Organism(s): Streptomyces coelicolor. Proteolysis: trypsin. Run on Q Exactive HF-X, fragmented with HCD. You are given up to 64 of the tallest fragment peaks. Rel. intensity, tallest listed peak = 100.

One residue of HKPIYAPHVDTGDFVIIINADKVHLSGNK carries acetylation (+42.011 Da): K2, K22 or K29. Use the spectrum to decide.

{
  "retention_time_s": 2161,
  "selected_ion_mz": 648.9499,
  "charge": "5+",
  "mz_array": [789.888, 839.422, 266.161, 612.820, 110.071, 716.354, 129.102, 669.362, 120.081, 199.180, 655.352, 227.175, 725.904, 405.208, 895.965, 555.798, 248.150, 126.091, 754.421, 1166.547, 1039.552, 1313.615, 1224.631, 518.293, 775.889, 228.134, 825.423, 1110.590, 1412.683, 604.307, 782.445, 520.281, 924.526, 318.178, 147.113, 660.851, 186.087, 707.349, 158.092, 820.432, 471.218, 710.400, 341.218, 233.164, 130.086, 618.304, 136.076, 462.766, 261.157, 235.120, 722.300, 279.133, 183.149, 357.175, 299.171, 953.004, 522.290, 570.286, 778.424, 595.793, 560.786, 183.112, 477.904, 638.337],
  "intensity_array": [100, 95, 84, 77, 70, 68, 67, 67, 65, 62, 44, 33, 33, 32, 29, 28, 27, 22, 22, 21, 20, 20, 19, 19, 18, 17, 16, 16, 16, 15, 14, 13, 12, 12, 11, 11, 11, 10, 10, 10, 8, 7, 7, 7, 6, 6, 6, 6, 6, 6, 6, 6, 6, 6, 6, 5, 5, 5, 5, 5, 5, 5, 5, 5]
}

The site of modification is K22; the peptide is HKPIYAPHVDTGDFVIIINADK[+42.0106]VHLSGNK. K22 fits y4 at 405.208, y6 at 655.352 and y7 at 754.421; the alternative, K29, fails to. Judged by b2 at 266.161, b14++ at 789.888 and b15++ at 839.422, the fit is to K22 and not to K2.

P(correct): 99%
Peaks accounted for: 110.071 -> imm. H; 120.081 -> imm. F; 126.091 -> imm. K(ac)-NH3; 129.102 -> y1-H2O; 130.086 -> y1-NH3; 136.076 -> imm. Y; 147.113 -> y1; 158.092 -> internal NA-CO; 186.087 -> internal NA; 199.180 -> internal II-CO; 227.175 -> internal II; 228.134 -> internal IN; 235.120 -> internal PH; 248.150 -> b2-H2O; 261.157 -> y2; 266.161 -> b2; 299.171 -> internal INA; 318.178 -> y3; 341.218 -> internal IIN; 357.175 -> internal ADK[+42.0106]; 405.208 -> y4; 462.766 -> y8++; 471.218 -> internal NADK[+42.0106]; 477.904 -> b13+++; 518.293 -> y5; 520.281 -> y9++; 522.290 -> b9++; 555.798 -> y10++; 604.307 -> y11-NH3++; 612.820 -> y11++; 655.352 -> y6; 660.851 -> y12-NH3++; 669.362 -> y12++; 707.349 -> b13-H2O++; 710.400 -> b6; 716.354 -> b13++; 725.904 -> y13++; 754.421 -> y7; 782.445 -> y14++; 789.888 -> b14++; 839.422 -> b15++; 895.965 -> b16++; 924.526 -> y8; 1039.552 -> y9; 1110.590 -> y10; 1224.631 -> y11